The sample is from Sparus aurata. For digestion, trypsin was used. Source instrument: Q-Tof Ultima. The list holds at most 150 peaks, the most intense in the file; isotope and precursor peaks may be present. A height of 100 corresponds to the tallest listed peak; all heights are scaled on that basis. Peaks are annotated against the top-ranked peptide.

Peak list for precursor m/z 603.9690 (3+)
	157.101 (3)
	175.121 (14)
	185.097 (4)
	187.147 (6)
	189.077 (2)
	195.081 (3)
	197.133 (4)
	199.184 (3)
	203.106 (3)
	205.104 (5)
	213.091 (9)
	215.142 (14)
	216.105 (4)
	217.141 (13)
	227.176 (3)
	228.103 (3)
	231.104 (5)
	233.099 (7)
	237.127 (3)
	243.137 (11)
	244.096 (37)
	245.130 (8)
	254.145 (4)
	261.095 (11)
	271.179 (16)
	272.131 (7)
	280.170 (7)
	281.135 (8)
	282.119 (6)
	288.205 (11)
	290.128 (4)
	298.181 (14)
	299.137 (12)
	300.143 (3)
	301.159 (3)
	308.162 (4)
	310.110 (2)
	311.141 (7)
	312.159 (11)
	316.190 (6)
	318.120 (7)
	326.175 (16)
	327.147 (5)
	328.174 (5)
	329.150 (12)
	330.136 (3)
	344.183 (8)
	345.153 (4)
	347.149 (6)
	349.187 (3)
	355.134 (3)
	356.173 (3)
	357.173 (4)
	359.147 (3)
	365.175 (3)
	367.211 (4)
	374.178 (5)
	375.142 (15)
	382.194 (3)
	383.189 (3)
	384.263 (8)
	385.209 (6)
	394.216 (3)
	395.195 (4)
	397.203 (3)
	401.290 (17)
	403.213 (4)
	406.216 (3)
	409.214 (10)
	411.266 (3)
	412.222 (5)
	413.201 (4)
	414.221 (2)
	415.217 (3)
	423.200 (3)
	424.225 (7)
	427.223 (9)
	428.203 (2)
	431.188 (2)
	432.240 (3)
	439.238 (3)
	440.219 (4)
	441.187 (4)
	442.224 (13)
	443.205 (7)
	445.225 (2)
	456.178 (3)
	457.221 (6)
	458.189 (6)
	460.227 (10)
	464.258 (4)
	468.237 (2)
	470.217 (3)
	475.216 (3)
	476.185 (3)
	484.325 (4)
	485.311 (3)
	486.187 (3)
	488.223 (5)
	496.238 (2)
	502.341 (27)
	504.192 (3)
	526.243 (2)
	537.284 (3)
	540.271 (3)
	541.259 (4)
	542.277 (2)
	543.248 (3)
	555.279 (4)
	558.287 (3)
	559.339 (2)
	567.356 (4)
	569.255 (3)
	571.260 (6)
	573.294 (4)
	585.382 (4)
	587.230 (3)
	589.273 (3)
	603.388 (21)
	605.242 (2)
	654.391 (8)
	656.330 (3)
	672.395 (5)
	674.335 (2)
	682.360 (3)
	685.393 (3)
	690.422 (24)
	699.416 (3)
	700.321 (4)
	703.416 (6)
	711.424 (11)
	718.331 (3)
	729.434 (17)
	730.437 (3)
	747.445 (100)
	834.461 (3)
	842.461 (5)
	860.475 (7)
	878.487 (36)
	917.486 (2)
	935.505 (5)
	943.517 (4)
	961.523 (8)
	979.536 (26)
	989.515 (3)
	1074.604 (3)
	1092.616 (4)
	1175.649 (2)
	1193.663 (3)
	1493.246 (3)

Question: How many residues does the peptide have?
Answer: 17 residues in total.

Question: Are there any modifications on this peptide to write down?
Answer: No.

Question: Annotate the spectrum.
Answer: 175.12 y(1) +R | 288.21 y(2) +I | 401.29 y(3) +L | 502.34 y(4) +T | 690.42 y(6) +ST | 747.45 y(7) +G | 878.49 y(8) +M | 979.54 y(9) +T | 1092.62 y(10) +L | 1193.66 y(11) +T | 244.10 b(3) +GGE | 375.14 b(4) +M | 488.22 b(5) +I | 271.18 y(2)-NH3 | 384.26 y(3)-NH3 | 484.33 y(4)-H2O | 485.31 y(4)-NH3 | 585.38 y(5)-H2O | 729.43 y(7)-H2O | 860.48 y(8)-H2O | 961.52 y(9)-H2O | 1074.60 y(10)-H2O | 1175.65 y(11)-H2O | 470.22 b(5)-H2O | 460.23 a(5) | 185.10 int. TT-H2O | 187.15 int. TL-CO | 197.13 int. TL-H2O | 199.18 int. LI-CO | 203.11 int. TT | 205.10 int. TM-CO | 213.09 int. ET-H2O | 215.14 int. TL | 217.14 int. MI-CO | 227.18 int. LI | 231.10 int. ET | 233.10 int. TM | 243.14 int. IE | 245.13 int. MI | 261.10 int. EM | 298.18 int. TLT-H2O | 316.19 int. TLT | 318.12 int. GEM | 326.18 int. IET-H2O | 344.18 int. IET | 356.17 int. EMI-H2O | 374.18 int. EMI | 730.44 y(7)-H2O isotope

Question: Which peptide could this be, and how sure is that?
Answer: GGEMIETLTMGSTTLIR (confidence 99%)